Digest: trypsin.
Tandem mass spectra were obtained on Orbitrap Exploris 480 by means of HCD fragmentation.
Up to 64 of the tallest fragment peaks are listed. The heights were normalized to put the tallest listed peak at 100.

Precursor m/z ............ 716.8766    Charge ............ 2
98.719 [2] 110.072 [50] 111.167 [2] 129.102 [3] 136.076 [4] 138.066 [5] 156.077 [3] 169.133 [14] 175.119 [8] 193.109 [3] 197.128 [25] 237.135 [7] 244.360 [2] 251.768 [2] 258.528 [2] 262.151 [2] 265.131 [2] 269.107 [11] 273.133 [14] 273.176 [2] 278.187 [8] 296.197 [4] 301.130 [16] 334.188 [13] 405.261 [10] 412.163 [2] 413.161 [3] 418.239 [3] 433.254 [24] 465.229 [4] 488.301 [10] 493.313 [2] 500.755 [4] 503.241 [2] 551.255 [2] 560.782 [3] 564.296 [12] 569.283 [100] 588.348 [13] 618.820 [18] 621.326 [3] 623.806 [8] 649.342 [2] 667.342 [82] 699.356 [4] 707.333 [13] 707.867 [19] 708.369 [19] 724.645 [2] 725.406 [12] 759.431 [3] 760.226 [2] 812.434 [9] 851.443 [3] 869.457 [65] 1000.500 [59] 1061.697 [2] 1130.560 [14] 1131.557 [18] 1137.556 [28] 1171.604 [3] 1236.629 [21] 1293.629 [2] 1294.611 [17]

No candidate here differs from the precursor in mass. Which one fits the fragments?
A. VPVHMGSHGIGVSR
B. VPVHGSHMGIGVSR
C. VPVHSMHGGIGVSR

Select A (VPVHMGSHGIGVSR). Matches (b and y ions) = 19 for A, 15 for B and 15 for C.

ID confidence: 99%
Ion assignments: 110.072 imm(H); 169.133 a2; 175.119 y1; 197.128 b2; 237.135 VH internal; 262.151 y2; 269.107 HM internal; 278.187 b3-18; 296.197 b3; 334.188 PVH internal; 405.261 a4; 413.161 HMGS internal; 418.239 y4; 433.254 b4; 465.229 PVHM internal; 500.755 y10^2+; 564.296 b5; 569.283 y11^2+; 588.348 y6; 618.820 y12^2+; 667.342 y13^2+; 707.867 parent-18^2+; 708.369 parent-17^2+; 725.406 y7; 812.434 y8; 851.443 y9-18; 869.457 y9; 1000.500 y10; 1137.556 y11; 1171.604 b12; 1236.629 y12